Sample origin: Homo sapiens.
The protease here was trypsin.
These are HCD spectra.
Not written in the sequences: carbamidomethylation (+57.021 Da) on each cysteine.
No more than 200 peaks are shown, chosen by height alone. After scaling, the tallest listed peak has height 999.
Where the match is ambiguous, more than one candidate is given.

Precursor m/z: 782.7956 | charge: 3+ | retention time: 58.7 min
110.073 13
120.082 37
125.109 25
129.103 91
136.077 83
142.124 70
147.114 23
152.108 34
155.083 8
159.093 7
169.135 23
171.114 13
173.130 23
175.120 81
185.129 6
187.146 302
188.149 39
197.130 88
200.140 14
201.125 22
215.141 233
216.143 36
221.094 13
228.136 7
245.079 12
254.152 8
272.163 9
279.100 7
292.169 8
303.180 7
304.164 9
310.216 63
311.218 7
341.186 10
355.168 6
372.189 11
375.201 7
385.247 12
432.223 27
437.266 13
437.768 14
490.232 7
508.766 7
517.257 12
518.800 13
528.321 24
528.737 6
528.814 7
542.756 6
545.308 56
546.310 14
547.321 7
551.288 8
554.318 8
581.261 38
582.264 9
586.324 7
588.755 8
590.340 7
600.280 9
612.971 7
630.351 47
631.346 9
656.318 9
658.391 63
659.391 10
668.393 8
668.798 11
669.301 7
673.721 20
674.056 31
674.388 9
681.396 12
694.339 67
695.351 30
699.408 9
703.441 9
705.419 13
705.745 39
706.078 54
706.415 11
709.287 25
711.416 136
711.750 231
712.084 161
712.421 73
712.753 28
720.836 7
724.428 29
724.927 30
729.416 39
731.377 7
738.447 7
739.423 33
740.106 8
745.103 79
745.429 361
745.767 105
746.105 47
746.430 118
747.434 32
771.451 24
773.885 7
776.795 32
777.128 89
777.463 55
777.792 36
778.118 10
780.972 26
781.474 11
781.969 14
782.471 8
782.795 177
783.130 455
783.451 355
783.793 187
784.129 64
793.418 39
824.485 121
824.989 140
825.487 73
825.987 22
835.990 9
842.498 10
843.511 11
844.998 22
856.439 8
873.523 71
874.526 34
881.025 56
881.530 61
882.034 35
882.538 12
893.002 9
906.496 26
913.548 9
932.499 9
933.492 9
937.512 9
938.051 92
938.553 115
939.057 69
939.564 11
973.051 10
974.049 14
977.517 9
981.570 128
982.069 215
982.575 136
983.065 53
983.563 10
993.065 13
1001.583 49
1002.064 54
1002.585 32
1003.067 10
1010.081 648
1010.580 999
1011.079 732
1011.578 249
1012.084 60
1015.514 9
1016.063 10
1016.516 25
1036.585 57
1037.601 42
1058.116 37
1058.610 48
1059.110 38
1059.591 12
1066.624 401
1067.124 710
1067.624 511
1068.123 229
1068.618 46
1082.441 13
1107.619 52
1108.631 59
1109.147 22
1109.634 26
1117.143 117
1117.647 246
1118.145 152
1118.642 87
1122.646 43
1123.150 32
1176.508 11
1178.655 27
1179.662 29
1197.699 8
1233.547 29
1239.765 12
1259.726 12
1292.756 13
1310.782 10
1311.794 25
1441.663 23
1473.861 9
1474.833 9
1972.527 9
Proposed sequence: LTIGSNLSIRIAAYKSILQER - 0.99
Modifications: none
Explained intensity: 80%
Backbone bonds with an ion: 20 of 20
Protein: X-ray repair cross-complementing protein 5 (XRCC5, P13010)
Taxon: Homo sapiens
Observed mass: 2345.365 Da
Order not shown by the fragments: none
Peak labels: 136.077: imm. Y | 171.114: internal-IG | 173.130: internal-LS-CO | 175.120: y1 | 185.129: internal-IA | 187.146: a2 | 188.149: a2 M+1 | 197.130: b2-H2O | 200.140: internal-NL-CO | 201.125: internal-LS | 215.141: b2 | 216.143: b2 M+1 | 228.136: internal-NL | 254.152: internal-TIG-H2O | 272.163: internal-TIG | 292.169: internal-YK | 304.164: y2 | 310.216: b3-H2O | 311.218: b3-H2O M+1 | 372.189: internal-IGSN | 385.247: b4 | 432.223: y3 | 437.266: y7++ | 437.768: y7++ M+1 | 518.800: y8++ | 528.321: b10++ | 545.308: y4 | 546.310: y4 M+1 | 554.318: y9++ | 586.324: b6 | 658.391: y5 | 659.391: y5 M+1 | 673.721: y18+++ | 674.056: y18+++ M+1 | 674.388: y18+++ M+2 | 681.396: b7-H2O | 699.408: b7 | 711.416: y19+++ | 711.750: y19+++ M+1 | 712.084: y19+++ M+2 | 712.421: y19+++ M+3 | 724.428: y12++ | 724.927: y12++ M+1 | 745.103: y20+++ | 745.429: y6 | 746.430: y6 M+1 | 747.434: y6 M+2 | 776.795: precursor-H2O+++ | 777.128: precursor-NH3+++ | 777.463: precursor-NH3+++ M+1 | 777.792: precursor-NH3+++ M+2 | 780.972: y13++ | 781.474: y13++ M+1 | 781.969: y13++ M+2 | 782.471: y13++ M+3 | 782.795: precursor+++ | 783.130: precursor+++ M+1 | 824.485: y14++ | 824.989: y14++ M+1 | 825.487: y14++ M+2 | 825.987: y14++ M+3 | 835.990: b16-H2O++ | 844.998: b16++ | 873.523: y7 | 874.526: y7 M+1 | 881.025: y15++ | 881.530: y15++ M+1 | 882.034: y15++ M+2 | 882.538: y15++ M+3 | 938.051: y16++ | 938.553: y16++ M+1 | 939.057: y16++ M+2 | 939.564: y16++ M+3 | 973.051: y17-NH3++ | 981.570: y17++ | 982.069: y17++ M+1 | 982.575: y17++ M+2 | 1010.081: y18++ | 1010.580: y18++ M+1 | 1011.079: y18++ M+2 | 1011.578: y18++ M+3 | 1036.585: y8 | 1058.116: y19-NH3++ | 1058.610: y19-NH3++ M+1 | 1059.110: y19-NH3++ M+2 | 1066.624: y19++ | 1067.124: y19++ M+1 | 1067.624: y19++ M+2 | 1068.123: y19++ M+3 | 1107.619: y9 | 1108.631: y20-NH3++ | 1117.143: y20++ | 1117.647: y20++ M+1 | 1118.145: y20++ M+2 | 1118.642: y20++ M+3 | 1178.655: y10 | 1179.662: y10 M+1 | 1239.765: b12 | 1310.782: b13 | 1473.861: b14